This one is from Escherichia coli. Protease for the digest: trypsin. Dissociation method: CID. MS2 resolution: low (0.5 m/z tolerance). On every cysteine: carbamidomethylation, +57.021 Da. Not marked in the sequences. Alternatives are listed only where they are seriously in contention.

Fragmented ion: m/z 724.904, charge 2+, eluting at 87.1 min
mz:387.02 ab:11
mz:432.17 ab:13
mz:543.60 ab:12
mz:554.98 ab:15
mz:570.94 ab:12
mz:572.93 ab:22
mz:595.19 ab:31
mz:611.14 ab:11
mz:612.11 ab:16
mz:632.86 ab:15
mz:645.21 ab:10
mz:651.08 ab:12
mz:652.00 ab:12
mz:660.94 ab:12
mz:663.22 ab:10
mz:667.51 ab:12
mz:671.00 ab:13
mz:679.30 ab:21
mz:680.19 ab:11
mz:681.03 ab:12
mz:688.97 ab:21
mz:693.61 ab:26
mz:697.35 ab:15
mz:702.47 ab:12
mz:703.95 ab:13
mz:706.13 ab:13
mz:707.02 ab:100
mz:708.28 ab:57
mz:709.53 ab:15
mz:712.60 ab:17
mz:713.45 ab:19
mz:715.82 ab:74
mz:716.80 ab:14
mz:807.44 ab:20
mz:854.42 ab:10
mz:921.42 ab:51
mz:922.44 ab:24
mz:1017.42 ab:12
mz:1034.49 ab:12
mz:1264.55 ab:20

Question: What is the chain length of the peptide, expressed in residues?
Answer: Peptide length = 13 residues.

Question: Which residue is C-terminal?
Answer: Lysine, written K.

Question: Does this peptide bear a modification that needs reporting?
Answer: No modification to report.

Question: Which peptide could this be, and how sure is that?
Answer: LADDINVLYTAIK
Estimated probability: 99%
Competing matches: none close

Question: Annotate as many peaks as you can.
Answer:
387.02  a4
432.17  y4
595.19  y5
632.86  y11^2+
708.28  y6
715.82  parent-H2O^2+
807.44  y7
854.42  b8
921.42  y8
922.44  y8 isotope
1017.42  b9
1034.49  y9
1264.55  y11

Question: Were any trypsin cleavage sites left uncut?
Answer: None were missed.

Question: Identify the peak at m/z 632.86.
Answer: That's y11^2+ at m/z 632.86, in other words the last 11 residues (DDINVLYTAIK), charge 2+.